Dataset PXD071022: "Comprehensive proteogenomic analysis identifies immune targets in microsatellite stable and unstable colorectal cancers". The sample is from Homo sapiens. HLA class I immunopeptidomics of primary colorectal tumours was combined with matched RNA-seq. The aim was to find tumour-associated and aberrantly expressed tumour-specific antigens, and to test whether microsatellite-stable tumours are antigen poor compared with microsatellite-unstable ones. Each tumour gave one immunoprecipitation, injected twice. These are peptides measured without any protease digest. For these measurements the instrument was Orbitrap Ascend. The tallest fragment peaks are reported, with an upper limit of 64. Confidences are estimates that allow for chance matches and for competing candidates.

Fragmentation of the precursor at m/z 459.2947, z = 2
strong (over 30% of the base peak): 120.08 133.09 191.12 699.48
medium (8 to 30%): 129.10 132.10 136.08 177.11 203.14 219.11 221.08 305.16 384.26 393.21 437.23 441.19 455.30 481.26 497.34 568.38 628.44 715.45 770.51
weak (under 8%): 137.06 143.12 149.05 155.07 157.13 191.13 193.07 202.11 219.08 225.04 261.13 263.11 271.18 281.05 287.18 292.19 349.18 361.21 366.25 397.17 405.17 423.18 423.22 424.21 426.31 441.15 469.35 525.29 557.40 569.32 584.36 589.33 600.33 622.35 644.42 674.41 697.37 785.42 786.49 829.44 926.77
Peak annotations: 120.08 (imm(F)), 132.10 (y1), 191.12 (a2), 203.14 (y2), 219.11 (b2), 271.18 (internal AAK), 384.26 (internal AAKL), 426.31 (internal AKLL), 557.40 (y5), 584.36 (b6-H2O), 628.44 (y6), 699.48 (y7), 715.45 (b7), 770.51 (y8), 786.49 (b8)
Candidates, best first:
  FAAAKLLAL (confidence 99%)
Modified residues: none
Calculated mass: 916.5746 Da
Precursor error: +0.3 ppm
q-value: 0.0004
Protein match: Large neutral amino acids transporter small subunit 1 (SLC7A5, Q01650)
Position in protein: 200-208
Precursor neutral mass: 916.575 Da
Order taken from the database: K5-L7